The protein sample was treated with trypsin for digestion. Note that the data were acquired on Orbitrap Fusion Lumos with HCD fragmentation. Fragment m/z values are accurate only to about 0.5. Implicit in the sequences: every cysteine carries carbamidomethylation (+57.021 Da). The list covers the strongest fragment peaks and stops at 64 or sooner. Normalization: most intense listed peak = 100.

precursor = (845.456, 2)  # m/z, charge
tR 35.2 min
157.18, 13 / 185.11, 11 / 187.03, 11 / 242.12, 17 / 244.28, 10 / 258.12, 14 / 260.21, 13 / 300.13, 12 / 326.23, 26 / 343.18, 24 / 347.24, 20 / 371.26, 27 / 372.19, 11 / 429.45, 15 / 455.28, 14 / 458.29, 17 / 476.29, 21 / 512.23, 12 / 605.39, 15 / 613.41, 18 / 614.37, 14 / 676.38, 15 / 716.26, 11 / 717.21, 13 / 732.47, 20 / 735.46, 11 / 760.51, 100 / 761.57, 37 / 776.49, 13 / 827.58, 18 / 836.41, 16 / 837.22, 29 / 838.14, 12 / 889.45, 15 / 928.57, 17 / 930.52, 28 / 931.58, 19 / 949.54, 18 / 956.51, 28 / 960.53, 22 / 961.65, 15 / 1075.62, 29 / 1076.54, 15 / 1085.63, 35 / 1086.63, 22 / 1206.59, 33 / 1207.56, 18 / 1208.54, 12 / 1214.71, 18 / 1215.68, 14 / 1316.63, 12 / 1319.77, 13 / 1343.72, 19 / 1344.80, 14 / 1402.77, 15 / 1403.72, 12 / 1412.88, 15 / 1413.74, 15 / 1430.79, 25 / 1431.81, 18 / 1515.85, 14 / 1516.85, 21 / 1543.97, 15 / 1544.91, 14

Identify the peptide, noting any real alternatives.
- RIETLFPVEEESLK - near certain, 99%

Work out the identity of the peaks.
b6: 760.51
b6 13C: 761.57
b9: 1085.63
y8: 930.52
b8: 956.51
a3: 371.26
b12: 1430.79
b9 13C: 1086.63
y4: 476.29
y13-NH3: 1516.85
a6: 732.47
y3: 347.24
b11: 1343.72
y8 13C: 931.58
b5: 613.41
b10: 1214.71
b12 13C: 1431.81
y2-H2O or a2: 242.12
y4-H2O: 458.29
a8: 928.57
precursor-H2O++: 836.41
y5: 605.39
y12-H2O or a12: 1402.77
b7++: 429.45
b13: 1543.97
b12-NH3: 1413.74
y13-H2O or a13: 1515.85
b11 13C: 1344.80
b10 13C: 1215.68
b13 13C: 1544.91
y2: 260.21

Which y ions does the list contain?
y2, y3, y4, y5 and y8.